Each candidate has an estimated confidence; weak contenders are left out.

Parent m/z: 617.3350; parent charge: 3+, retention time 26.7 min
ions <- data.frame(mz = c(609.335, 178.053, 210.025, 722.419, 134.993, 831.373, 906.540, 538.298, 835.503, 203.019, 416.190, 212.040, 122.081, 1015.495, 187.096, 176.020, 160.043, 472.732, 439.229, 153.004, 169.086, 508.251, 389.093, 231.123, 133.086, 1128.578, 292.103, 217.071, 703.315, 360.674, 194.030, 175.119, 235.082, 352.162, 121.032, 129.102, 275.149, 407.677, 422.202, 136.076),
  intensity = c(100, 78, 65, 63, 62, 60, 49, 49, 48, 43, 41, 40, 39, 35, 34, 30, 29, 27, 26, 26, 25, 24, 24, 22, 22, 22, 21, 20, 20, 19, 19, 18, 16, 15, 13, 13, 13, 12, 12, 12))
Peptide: N[+0.9840]GRPYNQLALLAVYTR, probability 0.70; alternatively NGRPYN[+0.9840]QLALLAVYTR, probability 0.20
The site of the modification is ambiguous.
From protein: Telomerase-binding protein EST1A (Smg6, P61406) | Position in protein: 764-779 | Neutral mass: 1848.983 Da
Peak assignments for the first candidate: y1 = 175.119 | y3 = 439.229 | y4 = 538.298 | y5 = 609.335 | y6 = 722.419 | y7 = 835.503 | y8 = 906.540 | b6 = 703.315 | b6(2+) = 352.162 | b7 = 831.373 | b7(2+) = 416.190 | b8(2+) = 472.732 | b9 = 1015.495 | b9(2+) = 508.251 | b10 = 1128.578 | y3-NH3 = 422.202 | b7-NH3(2+) = 407.677 | immonium Y = 136.076

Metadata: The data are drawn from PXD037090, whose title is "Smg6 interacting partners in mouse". Sample: Mus musculus. Sample details: material: testis lysate; treatment: immunoprecipitation with anti-SMG6. Proteins were digested with trypsin. Precursors were fragmented using HCD; instrument: LTQ Orbitrap Elite.